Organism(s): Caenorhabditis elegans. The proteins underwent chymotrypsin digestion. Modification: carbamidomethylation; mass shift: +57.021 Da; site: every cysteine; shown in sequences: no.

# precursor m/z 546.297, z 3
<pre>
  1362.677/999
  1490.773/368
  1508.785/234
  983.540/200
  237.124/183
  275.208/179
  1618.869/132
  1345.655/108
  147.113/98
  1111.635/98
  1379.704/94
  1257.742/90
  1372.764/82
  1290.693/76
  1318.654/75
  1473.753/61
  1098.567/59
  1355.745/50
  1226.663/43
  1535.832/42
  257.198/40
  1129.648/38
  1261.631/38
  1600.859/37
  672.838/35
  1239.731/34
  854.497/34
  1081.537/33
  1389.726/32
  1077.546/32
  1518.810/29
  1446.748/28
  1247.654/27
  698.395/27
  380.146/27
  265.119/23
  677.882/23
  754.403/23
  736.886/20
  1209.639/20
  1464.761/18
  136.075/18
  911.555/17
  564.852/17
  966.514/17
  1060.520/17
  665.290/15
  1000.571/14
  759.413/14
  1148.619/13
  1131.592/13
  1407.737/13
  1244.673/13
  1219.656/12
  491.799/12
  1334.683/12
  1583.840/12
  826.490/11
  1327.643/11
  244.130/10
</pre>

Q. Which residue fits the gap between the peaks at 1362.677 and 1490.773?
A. A residue mass of 128.095, that of lysine (K), matches the observed gap of 128.096.

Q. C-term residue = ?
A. Lysine, K.

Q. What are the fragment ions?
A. 147.11 [y1+ +K], 275.21 [y2+ +K], 564.85 [y9++], 1257.74 [y10+ +E], 1372.76 [y11+ +D], 1535.83 [y12+ +Y], 265.12 [b2+ +TY], 380.15 [b3+ +D], 665.29 [b5+ +ER], 1077.55 [b8+ +KQR], 1247.65 [b10+ +VA], 1362.68 [b11+ +D], 1490.77 [b12+ +K], 257.20 [y2-H2O+], 826.49 [y7-H2O+], 1239.73 [y10-H2O+], 1355.75 [y11-NH3+], 677.88 [y11-H2O++], 1518.81 [y12-NH3+], 759.41 [y12-H2O++], 1060.52 [b8-NH3+], 1345.66 [b11-NH3+], 672.84 [b11-H2O++], 1473.75 [b12-NH3+], 736.89 [b12-H2O++], 237.12 [a2+], 1219.66 [a10+], 1334.68 [a11+], 244.13 [int(DK)], 136.08 [Y immonium]

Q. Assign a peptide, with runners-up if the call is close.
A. TYDERKQRVADKK [firm]

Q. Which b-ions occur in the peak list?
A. b2, b3, b5, b8, b10, b11 and b12.

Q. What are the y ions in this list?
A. y1, y2, y9, y10, y11 and y12.

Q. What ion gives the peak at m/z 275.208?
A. mz=275.208; ion=y2+; description=the last 2 residues (KK), charge 1+